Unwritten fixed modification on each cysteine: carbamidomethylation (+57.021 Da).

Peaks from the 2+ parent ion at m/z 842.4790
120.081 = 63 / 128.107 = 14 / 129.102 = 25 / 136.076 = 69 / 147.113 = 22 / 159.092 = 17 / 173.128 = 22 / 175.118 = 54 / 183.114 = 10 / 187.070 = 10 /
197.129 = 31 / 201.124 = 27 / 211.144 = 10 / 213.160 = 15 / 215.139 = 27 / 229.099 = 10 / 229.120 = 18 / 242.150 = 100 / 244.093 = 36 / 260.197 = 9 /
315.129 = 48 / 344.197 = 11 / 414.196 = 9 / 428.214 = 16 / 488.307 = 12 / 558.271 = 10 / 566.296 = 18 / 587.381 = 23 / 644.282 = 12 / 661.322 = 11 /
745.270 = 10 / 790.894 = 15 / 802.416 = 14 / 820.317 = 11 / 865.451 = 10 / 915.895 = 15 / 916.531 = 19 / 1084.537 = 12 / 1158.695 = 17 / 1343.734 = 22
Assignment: GAIVDAGAITDIVEVLK
ID confidence: 90%
Mass error: -1.2 ppm
Matched intensity: 37%
Cleavages seen: 7 of 16
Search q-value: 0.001
Observed mass: 1682.943 Da
Peak assignments:
129.10: y1-H2O
147.11: y1
242.15: b3
244.09: internal-DAG
260.20: y2
315.13: internal-DAGA
488.31: y4
566.30: b7-H2O
587.38: y5
916.53: y8
1343.73: y13

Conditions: The sample analysed here came from Arabidopsis thaliana. Conditions of this sample: strain: Col-0; material: roots; treatment: naphthyl acetic acid; dose: 5 µM; time: 3 days after treatment (17 days growth); medium: 0.3x Murashige and Skoog, 1% sucrose, liquid; extract: anti-GFP co-immunoprecipitation of crosslinked microsomes. The digesting enzyme was trypsin. Spectra from Q Exactive.